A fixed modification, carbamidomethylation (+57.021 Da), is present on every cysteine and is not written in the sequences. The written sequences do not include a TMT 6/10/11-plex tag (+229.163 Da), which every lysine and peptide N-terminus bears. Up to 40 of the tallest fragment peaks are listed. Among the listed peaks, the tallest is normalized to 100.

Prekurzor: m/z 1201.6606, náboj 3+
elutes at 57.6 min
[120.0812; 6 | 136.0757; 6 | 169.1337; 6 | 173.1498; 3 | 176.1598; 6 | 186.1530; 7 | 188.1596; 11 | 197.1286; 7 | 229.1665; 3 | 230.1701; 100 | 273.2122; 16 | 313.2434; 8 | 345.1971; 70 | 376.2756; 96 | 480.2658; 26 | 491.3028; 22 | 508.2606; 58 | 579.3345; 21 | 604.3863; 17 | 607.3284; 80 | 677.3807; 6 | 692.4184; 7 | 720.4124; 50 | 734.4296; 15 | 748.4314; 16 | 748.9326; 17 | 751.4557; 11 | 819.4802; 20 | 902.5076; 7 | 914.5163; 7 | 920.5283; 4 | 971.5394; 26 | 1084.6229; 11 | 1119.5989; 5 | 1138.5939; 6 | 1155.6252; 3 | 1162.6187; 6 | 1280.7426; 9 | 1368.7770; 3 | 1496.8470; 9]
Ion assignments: 376.2756 = y_1 +K; 491.3028 = y_2 +D; 604.3863 = y_3 +I; 751.4557 = y_4 +F; 914.5163 = y_5 +Y; 971.5394 = y_6 +G; 1084.6229 = y_7 +I; 1280.7426 = y_9 +PV; 345.1971 = b_1 +D; 508.2606 = b_2 +Y; 607.3284 = b_3 +V; 720.4124 = b_4 +I; 819.4802 = b_5 +V; 920.5283 = b_6 +T; 1138.5939 = b_7 +W(diox); 748.4314 = b_8++ +K; 902.5076 = b_11++ +PPN; 734.4296 = y_4-NH3; 480.2658 = a_2; 579.3345 = a_3; 692.4184 = a_4; 169.1337 = int. PV-CO; 197.1286 = int. PV; 677.3807 = int. TW(diox)K; 120.0812 = Imm-F; 136.0757 = Imm-Y; 230.1701 = intact tag; 748.9326 = b_8++ 13C
Top candidate: DYVIVTW(diox)KPPNTTTESPVIGYFIDK
Confidence in the match: 90%
Modified residues: dioxidation on W7; Theoretical neutral mass: 3601.9528 Da; Matched intensity: 90%; Cleavages seen: 17 of 24; Stretches of unproven order: P9-N11, T12-S16, P17-V18

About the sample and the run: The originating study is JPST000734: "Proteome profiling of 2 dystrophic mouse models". Origin (species): Mus musculus. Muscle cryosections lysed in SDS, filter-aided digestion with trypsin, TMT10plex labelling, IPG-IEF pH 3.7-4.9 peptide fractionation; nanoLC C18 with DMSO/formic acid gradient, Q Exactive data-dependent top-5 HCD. Sample conditions: strain: C57BL/6 background; material: tibialis anterior muscle; health: mixed: healthy and Duchenne muscular dystrophy models; multiplexed genotypes: wild type, mdx, mdx52 (3 mice each); fraction: IEF fraction 53. The protease used was trypsin. Precursors were fragmented using HCD; instrument: Q Exactive.